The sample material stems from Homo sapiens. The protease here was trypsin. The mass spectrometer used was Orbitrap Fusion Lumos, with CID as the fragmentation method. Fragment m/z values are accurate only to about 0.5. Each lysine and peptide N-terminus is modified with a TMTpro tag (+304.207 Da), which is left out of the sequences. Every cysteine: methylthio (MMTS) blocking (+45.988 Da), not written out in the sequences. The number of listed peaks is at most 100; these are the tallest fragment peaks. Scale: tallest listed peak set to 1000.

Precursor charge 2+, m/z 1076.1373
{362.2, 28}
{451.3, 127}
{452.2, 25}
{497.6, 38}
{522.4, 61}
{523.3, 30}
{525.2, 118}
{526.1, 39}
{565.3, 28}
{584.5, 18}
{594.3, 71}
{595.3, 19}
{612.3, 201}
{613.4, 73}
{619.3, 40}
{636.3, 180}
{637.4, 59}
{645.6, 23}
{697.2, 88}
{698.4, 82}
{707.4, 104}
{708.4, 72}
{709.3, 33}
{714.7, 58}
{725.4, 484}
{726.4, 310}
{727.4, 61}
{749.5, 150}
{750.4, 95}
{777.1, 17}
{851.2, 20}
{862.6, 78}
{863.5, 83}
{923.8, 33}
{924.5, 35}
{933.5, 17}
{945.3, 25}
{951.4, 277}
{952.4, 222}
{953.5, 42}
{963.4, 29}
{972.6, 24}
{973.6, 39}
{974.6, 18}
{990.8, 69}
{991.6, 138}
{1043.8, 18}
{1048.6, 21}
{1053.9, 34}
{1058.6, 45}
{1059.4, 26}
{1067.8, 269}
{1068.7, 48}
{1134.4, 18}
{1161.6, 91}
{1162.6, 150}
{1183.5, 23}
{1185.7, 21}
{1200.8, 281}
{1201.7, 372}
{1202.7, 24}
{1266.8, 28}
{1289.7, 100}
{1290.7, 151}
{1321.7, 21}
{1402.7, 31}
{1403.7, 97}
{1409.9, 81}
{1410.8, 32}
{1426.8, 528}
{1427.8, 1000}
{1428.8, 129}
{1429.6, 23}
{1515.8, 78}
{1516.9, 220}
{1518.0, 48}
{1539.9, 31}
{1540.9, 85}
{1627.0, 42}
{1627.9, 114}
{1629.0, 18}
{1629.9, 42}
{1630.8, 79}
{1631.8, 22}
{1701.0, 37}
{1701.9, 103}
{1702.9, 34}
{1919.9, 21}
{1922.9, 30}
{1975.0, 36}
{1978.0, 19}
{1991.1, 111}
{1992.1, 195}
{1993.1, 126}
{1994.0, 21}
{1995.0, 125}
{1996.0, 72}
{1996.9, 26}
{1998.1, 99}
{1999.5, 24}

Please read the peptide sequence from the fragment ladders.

The precursor has m/z 1076.1373 and charge 2+, which gives a neutral mass of 2150.260 Da.

Starting from water plus a proton (19.018), the y series reads from the C-terminus:
y1 451.3: +432.3 = K(+304.21)
y2 522.4: +71.1 = A
y3 636.3: +113.9 = N
y4 749.5: +113.2 = L/I
y5 862.6: +113.1 = L/I
y? 1200.8: +338.2 = residues not identified by this step
y? 1426.8: +226.0 = tentatively E + P, or L/I + L/I, order unknown
y? 1539.9: +113.1 = L/I
y? 1627.0: +87.1 = S
Going from the last y ion to the whole peptide (MH+): 524.3 = tentatively A + C(+45.99), or G + Y, after taking off the terminal +304.21, order unknown

b ladder, starting at 1.007 for a proton, read from the N-terminus:
b1 362.2: +361.2 = G with the terminal +304.21
b2 525.2: +163.0 = Y
b3 612.3: +87.1 = S
b4 725.4: +113.1 = L/I
b6 951.4: +226.0 = tentatively E + P, or L/I + L/I, order unknown
b7 1048.6: +97.2 = P
b8 1161.6: +113.0 = L/I
b9 1289.7: +128.1 = Q
b10 1402.7: +113.0 = L/I
b11 1515.8: +113.1 = L/I
b12 1629.9: +114.1 = N
b13 1701.0: +71.1 = A
Going from the last b ion to the whole peptide (MH+ minus water): 432.3 = K(+304.21)

Together the steps give GYSL(226.0 Da)PLQLLNAK, with each open stretch written as its mass. Leu and Ile weigh the same, so both are written L.

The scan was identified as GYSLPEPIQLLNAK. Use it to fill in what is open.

Gap 226.0 -> PE (226.095)
Calculated mass 2150.260 Da; observed 2150.260 Da.

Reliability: confident
Peak assignments: 362.2 is b1; 451.3 is y1; 452.2 is y1 iso1; 522.4 is y2; 525.2 is b2; 526.1 is b2 iso1; 594.3 is b3-H2O; 612.3 is b3; 613.4 is b3 iso1; 619.3 is y3-NH3; 636.3 is y3; 637.4 is y3 iso1; 707.4 is b4-H2O; 725.4 is b4; 749.5 is y4; 750.4 is y4 iso1; 862.6 is y5; 933.5 is b6-H2O; 951.4 is b6; 972.6 is y6-H2O; 973.6 is y6-NH3; 974.6 is y6-NH3 iso1; 1048.6 is b7; 1161.6 is b8; 1200.8 is y8; 1289.7 is b9; 1402.7 is b10; 1409.9 is y10-NH3; 1410.8 is y10-NH3 iso1; 1426.8 is y10; 1515.8 is b11; 1539.9 is y11; 1627.0 is y12; 1629.9 is b12; 1701.0 is b13